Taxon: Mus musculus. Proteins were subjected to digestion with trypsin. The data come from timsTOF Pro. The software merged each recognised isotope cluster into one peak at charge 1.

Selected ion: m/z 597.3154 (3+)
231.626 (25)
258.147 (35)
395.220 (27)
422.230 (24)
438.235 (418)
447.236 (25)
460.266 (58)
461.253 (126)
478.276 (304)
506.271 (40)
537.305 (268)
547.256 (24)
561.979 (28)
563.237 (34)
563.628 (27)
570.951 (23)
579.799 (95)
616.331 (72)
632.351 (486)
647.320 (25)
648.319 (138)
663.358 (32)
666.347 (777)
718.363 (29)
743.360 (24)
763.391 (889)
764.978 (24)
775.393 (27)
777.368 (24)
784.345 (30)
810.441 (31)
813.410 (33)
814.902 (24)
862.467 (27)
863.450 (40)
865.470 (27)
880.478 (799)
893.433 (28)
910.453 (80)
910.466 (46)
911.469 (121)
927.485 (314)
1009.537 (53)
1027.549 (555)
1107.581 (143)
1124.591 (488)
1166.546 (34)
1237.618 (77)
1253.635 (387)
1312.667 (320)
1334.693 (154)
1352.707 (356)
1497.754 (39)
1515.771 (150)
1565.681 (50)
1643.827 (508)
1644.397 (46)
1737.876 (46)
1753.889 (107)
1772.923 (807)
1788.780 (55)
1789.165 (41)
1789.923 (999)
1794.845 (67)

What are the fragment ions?
y3 = 438.235; y4 = 537.305; y5 = 666.347; y6 = 880.478; y7 = 1027.549; y8(2+) = 579.799; y10 = 1312.667; b4 = 478.276; b6 = 632.351; b7 = 763.391; b8 = 910.466; b9 = 1124.591; b10 = 1253.635; b11 = 1352.707; b12 = 1515.771; b13 = 1643.827; y2-NH3 = 258.147; y6-H2O = 862.467; y6-NH3 = 863.450; y7-H2O = 1009.537; y10-NH3(2+) = 648.319; b4-H2O = 460.266; b4-NH3 = 461.253; b8-NH3 = 893.433; b11-H2O = 1334.693; b12-H2O = 1497.754; b13-H2O(2+) = 813.410; parent = 1789.923; int PGMFK(hib) = 647.320

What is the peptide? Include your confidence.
{"QHVIPGMFK(hib)EVYQK": "90%"}

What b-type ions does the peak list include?
b4, b6, b7, b8, b9, b10, b11, b12 and b13.

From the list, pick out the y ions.
y3, y4, y5, y6, y7, y8 and y10.

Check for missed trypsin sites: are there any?
Count: 0.